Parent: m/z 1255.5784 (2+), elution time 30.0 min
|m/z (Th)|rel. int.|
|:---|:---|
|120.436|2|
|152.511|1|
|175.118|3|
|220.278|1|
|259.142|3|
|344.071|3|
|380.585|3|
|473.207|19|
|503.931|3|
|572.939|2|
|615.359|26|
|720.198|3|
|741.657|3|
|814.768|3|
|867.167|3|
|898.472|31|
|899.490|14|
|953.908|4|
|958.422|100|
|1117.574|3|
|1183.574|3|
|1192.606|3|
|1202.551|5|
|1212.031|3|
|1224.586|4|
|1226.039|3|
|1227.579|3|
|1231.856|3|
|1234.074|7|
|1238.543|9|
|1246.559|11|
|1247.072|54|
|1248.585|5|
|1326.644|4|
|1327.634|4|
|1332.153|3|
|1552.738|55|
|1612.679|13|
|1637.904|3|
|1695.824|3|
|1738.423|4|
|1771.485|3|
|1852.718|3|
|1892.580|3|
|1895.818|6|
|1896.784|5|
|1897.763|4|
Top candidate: NSRDGAELDPEANQDAPDAGALQR (prob. 90%)
PTMs: none
Elemental formula: C100H160N34O42
Explained intensity: 73%
Cleavages seen: 6 of 23
Observed mass: 2509.142 Da
Order not fixed by the main ion series: N1-D4, G5-D9, P10-E11, A12-D15, A16-D18, A19-Q23
Peak assignments: y1+ (175.118) | y6+ (615.359) | y9+ (898.472) | y13+ (1326.644) | y15+ (1552.738) | b4+ (473.207) | b9+ (958.422) | b15+ (1612.679) | b18+ (1895.818) | b12-NH3+ (1238.543) | prec-H2O++ (1246.559) | prec-NH3++ (1247.072)

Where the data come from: Sample details: run type: standard. Dissociation method: HCD. Source: synthetic peptides.